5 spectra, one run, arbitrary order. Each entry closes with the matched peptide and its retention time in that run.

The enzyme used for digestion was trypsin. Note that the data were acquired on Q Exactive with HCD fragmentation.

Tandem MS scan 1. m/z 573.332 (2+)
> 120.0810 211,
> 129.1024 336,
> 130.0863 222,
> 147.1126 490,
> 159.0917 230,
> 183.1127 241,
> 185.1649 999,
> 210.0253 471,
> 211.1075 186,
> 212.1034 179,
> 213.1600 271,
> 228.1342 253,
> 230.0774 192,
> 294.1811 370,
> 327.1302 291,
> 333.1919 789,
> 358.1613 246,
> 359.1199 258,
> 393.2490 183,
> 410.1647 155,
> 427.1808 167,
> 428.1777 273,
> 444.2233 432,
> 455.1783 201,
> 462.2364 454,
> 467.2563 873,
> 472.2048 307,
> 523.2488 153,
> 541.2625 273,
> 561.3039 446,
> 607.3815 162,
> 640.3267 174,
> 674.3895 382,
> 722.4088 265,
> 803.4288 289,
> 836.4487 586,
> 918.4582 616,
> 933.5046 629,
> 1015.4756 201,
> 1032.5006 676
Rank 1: LVPNDTIVFK - 0.99
Annotation: 185.16 = a2, 467.26 = y8(2+), 933.50 = y8, 836.45 = y7, 147.11 = y1, 294.18 = y2, 129.10 = y1-18, 327.13 = int(PND), 428.18 = int(PNDT), 541.26 = int(PNDTI), 213.16 = b2, 722.41 = y6, 130.09 = y1-17, 120.08 = immonium F, 393.25 = y3, 640.33 = b6, 607.38 = y5
Elution time: 46.6 minutes

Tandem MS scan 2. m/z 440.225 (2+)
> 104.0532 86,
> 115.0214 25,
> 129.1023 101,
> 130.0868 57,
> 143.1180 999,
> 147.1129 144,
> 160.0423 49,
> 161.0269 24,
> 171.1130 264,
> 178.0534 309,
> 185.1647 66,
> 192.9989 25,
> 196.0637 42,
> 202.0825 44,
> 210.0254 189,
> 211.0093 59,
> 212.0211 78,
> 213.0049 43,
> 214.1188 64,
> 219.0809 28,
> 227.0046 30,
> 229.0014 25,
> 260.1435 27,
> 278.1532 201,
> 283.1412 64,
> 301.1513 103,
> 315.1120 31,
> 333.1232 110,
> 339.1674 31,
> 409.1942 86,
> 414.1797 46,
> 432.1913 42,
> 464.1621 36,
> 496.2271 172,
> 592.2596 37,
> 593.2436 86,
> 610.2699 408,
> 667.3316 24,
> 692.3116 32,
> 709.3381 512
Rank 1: GLVNSMMK - 0.99
Annotation: 143.12 = a2, 709.34 = y6, 610.27 = y5, 171.11 = b2, 278.15 = y2, 496.23 = y4, 147.11 = y1, 333.12 = int(NSM), 301.15 = int(VNS), 129.10 = y1-18, 409.19 = y3, 593.24 = y5-17, 104.05 = immonium M, 214.12 = int(VN), 283.14 = int(VNS-18), 130.09 = y1-17, 202.08 = int(NS), 432.19 = int(VNSM), 592.26 = y5-18, 464.16 = int(NSMM), 692.31 = y6-17, 315.11 = int(NSM-18), 219.08 = int(SM), 260.14 = y2-18
Elution time: 38.9 minutes

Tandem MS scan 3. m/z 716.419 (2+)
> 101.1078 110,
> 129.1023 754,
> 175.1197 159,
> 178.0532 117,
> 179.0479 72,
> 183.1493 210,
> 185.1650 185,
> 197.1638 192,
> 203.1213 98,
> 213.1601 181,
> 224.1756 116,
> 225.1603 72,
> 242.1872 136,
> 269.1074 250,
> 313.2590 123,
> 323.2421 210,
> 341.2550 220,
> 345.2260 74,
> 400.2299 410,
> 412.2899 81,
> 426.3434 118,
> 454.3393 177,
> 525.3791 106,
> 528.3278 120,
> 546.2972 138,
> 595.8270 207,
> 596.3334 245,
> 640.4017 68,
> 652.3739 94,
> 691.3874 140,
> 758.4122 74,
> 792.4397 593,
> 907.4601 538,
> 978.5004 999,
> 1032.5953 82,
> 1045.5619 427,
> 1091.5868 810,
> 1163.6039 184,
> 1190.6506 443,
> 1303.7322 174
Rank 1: KLVIADTYKPAGR - 0.99
Annotation: 978.50 = y9, 1091.59 = y10, 792.44 = y7, 907.46 = y8, 1190.65 = y11, 400.23 = y4, 596.33 = y11(2+) isotope, 341.26 = b3, 323.24 = b3-18, 595.83 = y11(2+), 185.17 = int(LV-28), 213.16 = int(LV), 454.34 = b4, 1303.73 = y12, 175.12 = y1, 691.39 = y6, 546.30 = y10(2+), 242.19 = b2, 313.26 = a3, 528.33 = y5, 426.34 = a4, 224.18 = b2-18, 101.11 = a1, 525.38 = b5, 652.37 = y12(2+), 1032.60 = b9, 225.16 = b2-17, 640.40 = b6
Elution time: 33.2 minutes

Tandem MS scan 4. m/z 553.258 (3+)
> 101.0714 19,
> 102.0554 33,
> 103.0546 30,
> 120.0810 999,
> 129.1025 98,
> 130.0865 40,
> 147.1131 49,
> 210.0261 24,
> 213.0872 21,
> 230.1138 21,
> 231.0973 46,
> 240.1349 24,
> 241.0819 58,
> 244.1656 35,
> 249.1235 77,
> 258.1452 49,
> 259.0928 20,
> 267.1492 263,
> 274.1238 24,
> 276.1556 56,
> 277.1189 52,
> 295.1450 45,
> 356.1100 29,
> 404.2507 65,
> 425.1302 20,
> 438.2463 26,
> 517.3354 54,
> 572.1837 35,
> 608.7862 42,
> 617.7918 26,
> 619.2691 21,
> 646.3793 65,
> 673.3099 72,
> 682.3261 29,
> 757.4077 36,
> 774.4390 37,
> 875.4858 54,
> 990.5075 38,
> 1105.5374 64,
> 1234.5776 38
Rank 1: FFEEDDTQELKEK - 0.99
Annotation: 120.08 = immonium F, 267.15 = a2, 129.10 = y1-18, 249.12 = int(FE-28), 673.31 = y11-18(2+), 404.25 = y3, 646.38 = y5, 1105.54 = y9, 241.08 = int(EE-18), 276.16 = y2, 517.34 = y4, 875.49 = y7, 277.12 = int(FE), 258.15 = y2-18, 147.11 = y1, 231.10 = int(EE-28), 295.15 = b2, 608.79 = y10-18(2+), 130.09 = y1-17, 1234.58 = y10, 990.51 = y8, 774.44 = y6, 757.41 = y6-17, 102.06 = immonium E, 617.79 = y10(2+), 438.25 = y7(2+), 230.11 = int(TQ), 259.09 = int(EE), 101.07 = immonium Q
Elution time: 37.7 minutes

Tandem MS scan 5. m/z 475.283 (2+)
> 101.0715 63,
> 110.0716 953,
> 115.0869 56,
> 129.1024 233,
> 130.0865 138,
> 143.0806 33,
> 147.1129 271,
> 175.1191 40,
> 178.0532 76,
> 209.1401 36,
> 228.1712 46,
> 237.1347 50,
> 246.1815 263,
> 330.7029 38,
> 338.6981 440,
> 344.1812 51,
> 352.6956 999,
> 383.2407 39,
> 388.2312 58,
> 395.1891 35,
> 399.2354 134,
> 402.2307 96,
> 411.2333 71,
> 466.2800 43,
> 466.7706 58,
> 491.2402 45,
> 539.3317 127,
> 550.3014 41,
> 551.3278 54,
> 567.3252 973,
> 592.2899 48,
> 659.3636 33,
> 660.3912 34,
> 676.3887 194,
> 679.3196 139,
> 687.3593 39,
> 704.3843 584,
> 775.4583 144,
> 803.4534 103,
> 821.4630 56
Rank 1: RLEPAHVK - 0.99
Annotation: 352.70 = b6(2+), 567.33 = b5, 110.07 = immonium H, 704.38 = b6, 147.11 = y1, 246.18 = y2, 129.10 = y1-18, 676.39 = a6, 775.46 = a7, 130.09 = y1-17, 399.24 = b3, 539.33 = a5, 803.45 = b7, 402.23 = b7(2+), 466.77 = prec-17(2+), 388.23 = y7-18(2+), 551.33 = y5, 344.18 = b6-17(2+), 237.13 = int(HV), 228.17 = y2-18, 466.28 = prec-18(2+), 550.30 = b5-17, 687.36 = b6-17, 383.24 = y3, 209.14 = int(HV-28)
Elution time: 24.8 minutes